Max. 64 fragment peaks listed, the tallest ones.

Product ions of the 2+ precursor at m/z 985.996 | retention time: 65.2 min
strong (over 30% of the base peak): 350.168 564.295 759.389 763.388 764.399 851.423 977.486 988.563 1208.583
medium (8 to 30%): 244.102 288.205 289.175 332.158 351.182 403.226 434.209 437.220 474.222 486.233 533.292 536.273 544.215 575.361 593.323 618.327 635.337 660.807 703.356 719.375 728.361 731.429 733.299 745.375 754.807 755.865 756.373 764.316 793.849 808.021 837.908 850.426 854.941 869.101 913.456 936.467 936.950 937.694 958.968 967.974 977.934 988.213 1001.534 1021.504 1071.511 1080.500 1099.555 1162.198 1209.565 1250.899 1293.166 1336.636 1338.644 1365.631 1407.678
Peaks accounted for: 288.205: y2; 332.158: b3-18; 350.168: b3; 403.226: y3; 564.295: b5; 635.337: b6; 745.375: b7-18; 759.389: y6; 763.388: b7; 850.426: b8; 854.941: y15^2; 936.467: y16^2; 977.486: parent-17^2; 1208.583: y10; 1336.636: y11; 1407.678: y12
Peptide call: VYSITAQSTFNDLQDLR
How sure: confident, 99%
Could also be: none found
Mods: none
Calculated mass: 1969.9745 Da
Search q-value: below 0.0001
Observed mass: 1969.977 Da
Termini: one end was not made by the enzyme

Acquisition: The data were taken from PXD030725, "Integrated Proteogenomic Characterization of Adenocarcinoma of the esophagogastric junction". Species sampled: Homo sapiens. Sample details: material: esophagogastric junction tissue. Proteins were proteolysed with trypsin. Data acquired on autoflex.